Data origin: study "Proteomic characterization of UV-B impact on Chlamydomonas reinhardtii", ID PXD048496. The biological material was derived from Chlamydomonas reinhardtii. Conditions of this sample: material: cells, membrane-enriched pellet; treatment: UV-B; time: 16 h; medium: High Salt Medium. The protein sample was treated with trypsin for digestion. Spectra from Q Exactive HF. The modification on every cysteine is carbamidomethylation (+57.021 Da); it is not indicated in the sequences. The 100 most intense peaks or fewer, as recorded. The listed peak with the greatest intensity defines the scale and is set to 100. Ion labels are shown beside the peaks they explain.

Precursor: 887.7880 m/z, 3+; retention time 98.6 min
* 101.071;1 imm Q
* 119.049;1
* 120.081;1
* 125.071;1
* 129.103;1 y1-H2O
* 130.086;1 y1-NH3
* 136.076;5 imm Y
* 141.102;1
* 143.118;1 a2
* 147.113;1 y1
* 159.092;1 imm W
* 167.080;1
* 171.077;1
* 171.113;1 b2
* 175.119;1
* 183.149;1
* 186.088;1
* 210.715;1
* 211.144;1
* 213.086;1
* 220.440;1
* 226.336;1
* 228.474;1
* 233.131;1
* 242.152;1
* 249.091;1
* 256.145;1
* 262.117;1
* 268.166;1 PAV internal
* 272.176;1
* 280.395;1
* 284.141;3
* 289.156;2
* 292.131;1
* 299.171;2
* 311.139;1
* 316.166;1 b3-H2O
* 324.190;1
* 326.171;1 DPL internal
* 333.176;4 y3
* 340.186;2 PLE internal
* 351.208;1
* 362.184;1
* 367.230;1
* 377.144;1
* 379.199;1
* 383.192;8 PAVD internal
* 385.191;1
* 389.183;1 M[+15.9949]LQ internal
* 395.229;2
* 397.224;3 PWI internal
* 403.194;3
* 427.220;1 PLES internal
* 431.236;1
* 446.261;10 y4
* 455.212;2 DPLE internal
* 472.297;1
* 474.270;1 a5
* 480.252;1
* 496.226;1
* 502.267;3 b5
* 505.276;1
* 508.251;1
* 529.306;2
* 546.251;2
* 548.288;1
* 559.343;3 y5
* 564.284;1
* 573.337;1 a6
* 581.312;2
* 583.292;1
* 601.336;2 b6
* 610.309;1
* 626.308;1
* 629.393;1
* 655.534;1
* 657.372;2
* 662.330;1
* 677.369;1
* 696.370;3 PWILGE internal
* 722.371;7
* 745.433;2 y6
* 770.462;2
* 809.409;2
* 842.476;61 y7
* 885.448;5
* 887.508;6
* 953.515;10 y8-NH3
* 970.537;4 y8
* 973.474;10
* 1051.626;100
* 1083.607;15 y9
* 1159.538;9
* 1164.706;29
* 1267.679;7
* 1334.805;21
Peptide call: GIYPAVDPLESTSTM[+15.9949]LQPWILGEK (90%)
Molecular formula: C121H189N27O38S
Error: +0.5 ppm
Matched intensity: 37%
Bonds covered: 11 of 23
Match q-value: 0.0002
Observed mass: 2660.342 Da